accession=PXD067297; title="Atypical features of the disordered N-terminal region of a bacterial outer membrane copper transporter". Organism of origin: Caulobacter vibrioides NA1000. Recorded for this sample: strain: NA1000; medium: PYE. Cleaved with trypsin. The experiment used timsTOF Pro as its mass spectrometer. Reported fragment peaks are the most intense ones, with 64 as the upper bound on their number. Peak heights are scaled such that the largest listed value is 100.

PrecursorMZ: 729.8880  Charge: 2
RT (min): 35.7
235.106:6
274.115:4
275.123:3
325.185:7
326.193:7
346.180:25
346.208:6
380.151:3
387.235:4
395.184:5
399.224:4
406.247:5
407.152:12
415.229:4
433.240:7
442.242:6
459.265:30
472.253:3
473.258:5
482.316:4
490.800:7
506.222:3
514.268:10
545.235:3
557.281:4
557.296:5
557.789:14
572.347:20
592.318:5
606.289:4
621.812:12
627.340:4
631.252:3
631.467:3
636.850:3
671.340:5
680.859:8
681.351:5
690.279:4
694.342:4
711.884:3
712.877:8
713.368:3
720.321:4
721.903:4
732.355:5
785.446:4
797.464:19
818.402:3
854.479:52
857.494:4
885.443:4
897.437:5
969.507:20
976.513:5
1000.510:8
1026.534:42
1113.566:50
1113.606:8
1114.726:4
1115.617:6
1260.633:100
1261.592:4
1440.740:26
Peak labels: {"y3": 346.180, "y4": 459.265, "y5": 572.347, "y7": 797.464, "y8": 854.479, "y9": 969.507, "y10": 1026.534, "y11": 1113.566, "y11²⁺": 557.281, "y12": 1260.633, "b3": 346.208, "b4": 433.240, "b10": 1000.510, "b11": 1113.606, "y4-NH3": 442.242, "y12-H2O²⁺": 621.812, "y13-H2O²⁺": 671.340, "b4-H2O": 415.229, "b5-H2O": 472.253, "internal FS": 235.106, "internal FSGD": 407.152}
Candidate: VVFSGDGPQLLGNR (confident, 99%)
PTMs: none | Theoretical neutral mass: 1457.7627 Da | Error: -0.8 ppm | Explained intensity: 66% | Bond coverage: 9 of 13 | Taxon: Caulobacter vibrioides | Cleavage: one end was not made by the enzyme